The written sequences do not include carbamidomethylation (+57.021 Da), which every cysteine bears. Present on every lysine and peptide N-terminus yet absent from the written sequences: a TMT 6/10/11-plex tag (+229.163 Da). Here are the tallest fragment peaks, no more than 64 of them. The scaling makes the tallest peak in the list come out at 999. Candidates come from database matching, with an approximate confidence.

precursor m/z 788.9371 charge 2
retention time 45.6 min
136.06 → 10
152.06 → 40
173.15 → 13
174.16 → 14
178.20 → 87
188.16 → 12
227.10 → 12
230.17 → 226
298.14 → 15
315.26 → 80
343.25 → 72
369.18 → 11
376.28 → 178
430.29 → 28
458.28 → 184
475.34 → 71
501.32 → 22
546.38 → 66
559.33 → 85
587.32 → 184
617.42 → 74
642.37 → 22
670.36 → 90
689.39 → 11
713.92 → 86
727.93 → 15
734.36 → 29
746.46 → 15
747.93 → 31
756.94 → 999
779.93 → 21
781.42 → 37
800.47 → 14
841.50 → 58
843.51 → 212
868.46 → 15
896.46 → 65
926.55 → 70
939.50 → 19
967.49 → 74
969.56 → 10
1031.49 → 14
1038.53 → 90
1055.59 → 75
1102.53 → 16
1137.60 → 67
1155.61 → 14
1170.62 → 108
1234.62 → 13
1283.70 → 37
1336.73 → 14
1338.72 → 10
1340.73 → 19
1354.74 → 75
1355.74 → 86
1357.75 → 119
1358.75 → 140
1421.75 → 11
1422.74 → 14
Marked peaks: 230.17 intact tag, 298.14 int PEA, 315.26 a1, 343.25 b1, 369.18 int PEAA, 376.28 y1, 430.29 a2, 458.28 b2, 475.34 y2, 546.38 y3, 559.33 a3, 587.32 b3, 617.42 y4, 670.36 b4-CH4SO, 734.36 b4, 746.46 y5, 756.94 prec-CH4SO++, 779.93 prec-H2O++, 843.51 y6, 896.46 b6-CH4SO, 926.55 y7-CH4SO, 967.49 b7-CH4SO, 1031.49 b7, 1038.53 b8-CH4SO, 1055.59 y8-CH4SO, 1102.53 b8, 1137.60 b9-CH4SO, 1170.62 y9-CH4SO, 1234.62 y9
Assignment: IDEM[+15.9949]PEAAVK (99%)
Explained intensity: 75%
Cleavages seen: 9 of 9
Species: Mus musculus
Order taken from the database: none

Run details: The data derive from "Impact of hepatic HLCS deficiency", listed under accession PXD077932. Biological source: Mus musculus. Peptides were generated by digestion with trypsin. Instrument: Orbitrap Fusion Lumos (fragmentation by HCD).